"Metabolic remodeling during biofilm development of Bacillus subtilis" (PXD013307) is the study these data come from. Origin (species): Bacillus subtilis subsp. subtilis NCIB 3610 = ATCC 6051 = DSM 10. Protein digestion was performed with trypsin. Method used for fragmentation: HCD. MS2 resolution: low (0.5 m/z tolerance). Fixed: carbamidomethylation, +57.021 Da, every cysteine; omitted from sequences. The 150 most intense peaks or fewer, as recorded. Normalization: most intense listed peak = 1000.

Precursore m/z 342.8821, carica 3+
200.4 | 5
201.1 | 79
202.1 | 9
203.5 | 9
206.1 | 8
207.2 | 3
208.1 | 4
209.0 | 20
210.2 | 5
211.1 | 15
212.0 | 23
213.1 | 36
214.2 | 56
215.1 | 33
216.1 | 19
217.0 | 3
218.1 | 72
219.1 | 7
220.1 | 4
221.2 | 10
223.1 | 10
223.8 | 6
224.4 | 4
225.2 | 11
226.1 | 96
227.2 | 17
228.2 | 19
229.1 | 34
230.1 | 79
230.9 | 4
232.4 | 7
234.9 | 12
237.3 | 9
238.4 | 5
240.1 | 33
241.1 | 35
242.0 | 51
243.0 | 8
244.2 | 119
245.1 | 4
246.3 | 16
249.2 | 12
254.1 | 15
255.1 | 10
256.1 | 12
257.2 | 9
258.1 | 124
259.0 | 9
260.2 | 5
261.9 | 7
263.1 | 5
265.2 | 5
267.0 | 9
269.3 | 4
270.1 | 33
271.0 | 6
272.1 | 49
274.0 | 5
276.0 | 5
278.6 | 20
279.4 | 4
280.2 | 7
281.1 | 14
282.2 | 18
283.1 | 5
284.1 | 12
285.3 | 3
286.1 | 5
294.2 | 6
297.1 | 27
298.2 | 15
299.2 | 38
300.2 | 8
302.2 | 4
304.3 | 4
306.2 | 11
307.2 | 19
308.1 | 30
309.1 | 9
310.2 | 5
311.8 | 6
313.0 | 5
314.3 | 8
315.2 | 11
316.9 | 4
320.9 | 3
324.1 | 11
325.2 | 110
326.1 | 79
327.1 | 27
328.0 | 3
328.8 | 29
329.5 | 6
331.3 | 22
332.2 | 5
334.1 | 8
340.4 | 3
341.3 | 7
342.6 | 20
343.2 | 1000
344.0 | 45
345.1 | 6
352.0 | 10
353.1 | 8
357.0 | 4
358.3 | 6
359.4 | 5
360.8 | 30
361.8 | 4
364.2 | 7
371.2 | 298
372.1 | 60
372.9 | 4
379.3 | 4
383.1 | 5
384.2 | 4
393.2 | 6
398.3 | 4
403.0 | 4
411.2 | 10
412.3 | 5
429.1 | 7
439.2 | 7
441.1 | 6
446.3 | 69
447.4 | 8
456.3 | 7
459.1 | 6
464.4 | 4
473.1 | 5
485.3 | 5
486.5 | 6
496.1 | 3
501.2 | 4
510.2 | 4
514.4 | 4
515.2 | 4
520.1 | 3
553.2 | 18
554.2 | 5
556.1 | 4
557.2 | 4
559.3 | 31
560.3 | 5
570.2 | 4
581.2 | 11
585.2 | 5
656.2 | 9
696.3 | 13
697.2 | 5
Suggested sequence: RTLPLDIAK [99%]
Mods: none
Chemical formula: C46H83N13O13
Calculated monoisotopic mass: 1025.6233 Da
Error: +1.1 ppm
Bonds covered: 6 of 8
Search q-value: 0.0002
Precursor neutral mass: 1025.624 Da
Peak labels:
201.1 y2-NH3
218.1 y2
226.1 b4-NH3 2+ or b4-H2O 2+
230.1 a2
240.1 b2-H2O
241.1 b2-NH3
258.1 b2
328.8 y6 2+
331.3 y3
371.2 b3
372.1 b3 iso1
446.3 y4
447.4 y4 iso1
559.3 y5
560.3 y5 iso1
696.3 b6
697.2 b6 iso1